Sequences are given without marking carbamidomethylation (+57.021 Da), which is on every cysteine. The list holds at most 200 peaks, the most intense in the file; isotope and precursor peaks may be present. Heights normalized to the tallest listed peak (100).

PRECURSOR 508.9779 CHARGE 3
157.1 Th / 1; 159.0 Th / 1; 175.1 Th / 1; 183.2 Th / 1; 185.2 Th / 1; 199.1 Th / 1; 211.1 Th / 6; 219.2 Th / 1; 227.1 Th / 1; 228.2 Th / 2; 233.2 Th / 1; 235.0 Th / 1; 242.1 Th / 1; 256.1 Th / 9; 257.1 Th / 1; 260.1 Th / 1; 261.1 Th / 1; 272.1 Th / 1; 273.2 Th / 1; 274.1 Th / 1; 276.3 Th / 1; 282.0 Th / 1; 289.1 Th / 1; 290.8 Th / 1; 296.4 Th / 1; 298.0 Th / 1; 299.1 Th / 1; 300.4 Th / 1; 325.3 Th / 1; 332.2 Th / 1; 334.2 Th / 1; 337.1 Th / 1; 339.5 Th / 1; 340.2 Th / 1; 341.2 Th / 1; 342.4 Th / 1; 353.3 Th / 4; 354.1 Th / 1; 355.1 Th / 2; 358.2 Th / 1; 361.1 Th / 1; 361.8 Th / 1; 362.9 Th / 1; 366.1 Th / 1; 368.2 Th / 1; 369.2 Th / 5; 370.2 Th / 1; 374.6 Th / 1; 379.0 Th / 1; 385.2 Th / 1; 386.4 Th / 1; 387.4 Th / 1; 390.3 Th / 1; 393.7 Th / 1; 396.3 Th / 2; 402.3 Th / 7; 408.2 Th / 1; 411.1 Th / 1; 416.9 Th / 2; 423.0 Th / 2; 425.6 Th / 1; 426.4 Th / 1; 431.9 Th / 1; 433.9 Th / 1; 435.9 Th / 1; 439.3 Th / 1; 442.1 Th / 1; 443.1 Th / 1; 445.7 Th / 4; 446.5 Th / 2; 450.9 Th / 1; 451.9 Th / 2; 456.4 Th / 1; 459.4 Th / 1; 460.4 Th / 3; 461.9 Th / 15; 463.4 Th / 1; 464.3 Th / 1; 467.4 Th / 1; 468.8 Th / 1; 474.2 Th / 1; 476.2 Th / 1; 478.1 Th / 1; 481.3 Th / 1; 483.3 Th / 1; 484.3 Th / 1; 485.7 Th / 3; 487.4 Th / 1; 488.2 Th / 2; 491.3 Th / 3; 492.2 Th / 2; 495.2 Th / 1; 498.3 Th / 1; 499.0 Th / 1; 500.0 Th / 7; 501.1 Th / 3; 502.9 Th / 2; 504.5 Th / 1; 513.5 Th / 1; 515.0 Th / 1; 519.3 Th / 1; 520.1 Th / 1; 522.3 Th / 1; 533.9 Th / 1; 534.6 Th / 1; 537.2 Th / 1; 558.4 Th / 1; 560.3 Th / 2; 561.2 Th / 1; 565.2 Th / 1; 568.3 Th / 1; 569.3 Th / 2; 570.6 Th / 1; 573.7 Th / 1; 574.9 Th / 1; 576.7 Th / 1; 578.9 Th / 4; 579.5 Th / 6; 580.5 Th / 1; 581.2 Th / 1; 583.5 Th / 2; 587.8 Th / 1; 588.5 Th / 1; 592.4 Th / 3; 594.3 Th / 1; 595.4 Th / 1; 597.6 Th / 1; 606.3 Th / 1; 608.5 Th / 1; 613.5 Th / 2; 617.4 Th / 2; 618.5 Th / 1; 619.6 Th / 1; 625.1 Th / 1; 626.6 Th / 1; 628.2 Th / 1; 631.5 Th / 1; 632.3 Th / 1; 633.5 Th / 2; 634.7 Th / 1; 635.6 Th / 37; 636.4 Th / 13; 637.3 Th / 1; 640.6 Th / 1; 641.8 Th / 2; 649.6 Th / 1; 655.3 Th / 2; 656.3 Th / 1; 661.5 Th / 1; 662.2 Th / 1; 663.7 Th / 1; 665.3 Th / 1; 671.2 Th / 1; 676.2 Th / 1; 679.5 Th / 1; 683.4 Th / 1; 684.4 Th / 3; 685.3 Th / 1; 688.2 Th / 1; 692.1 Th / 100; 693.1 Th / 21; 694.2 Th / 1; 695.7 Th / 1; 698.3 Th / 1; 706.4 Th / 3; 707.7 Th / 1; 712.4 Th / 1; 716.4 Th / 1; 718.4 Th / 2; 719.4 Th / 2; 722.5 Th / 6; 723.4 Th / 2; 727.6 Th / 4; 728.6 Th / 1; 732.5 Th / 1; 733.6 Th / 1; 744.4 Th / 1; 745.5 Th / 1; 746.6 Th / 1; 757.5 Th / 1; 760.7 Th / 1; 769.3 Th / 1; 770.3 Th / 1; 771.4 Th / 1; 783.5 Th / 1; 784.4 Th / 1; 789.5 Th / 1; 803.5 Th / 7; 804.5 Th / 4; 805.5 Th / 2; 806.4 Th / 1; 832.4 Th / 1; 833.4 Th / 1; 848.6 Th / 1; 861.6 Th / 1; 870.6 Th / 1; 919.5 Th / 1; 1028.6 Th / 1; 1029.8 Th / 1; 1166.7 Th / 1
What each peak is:
706.4 y6
803.5 y7
402.3 y7^2+
578.9 y10^2+
635.6 y11^2+
692.1 y12^2+
461.9 y12^3+
727.6 y13^2+
256.1 b3
369.2 b4
722.5 b7
445.7 b9^2+
370.2 b4 isotope
723.4 b7 isotope
804.5 y7 isotope
Match: AALLKPQPAFDIIK (prob. 0.99)
Mods: none | Calculated monoisotopic mass: 1523.9076 Da | Mass error: +2.8 ppm | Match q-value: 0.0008 | Source protein: Oxaloacetate decarboxylase (H641_04583, U1FCV3) | Protein's organism: Cutibacterium granulosum | Cleavage: one end was not made by the enzyme | Residues whose order the peaks leave open: K5-Q7, F10-K14

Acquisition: Organism: Cutibacterium granulosum DSM 20700. The proteins underwent trypsin digestion. Acquisition: CID on Orbitrap Fusion Lumos. Fragments were measured at unit resolution, so match them within 0.5 m/z.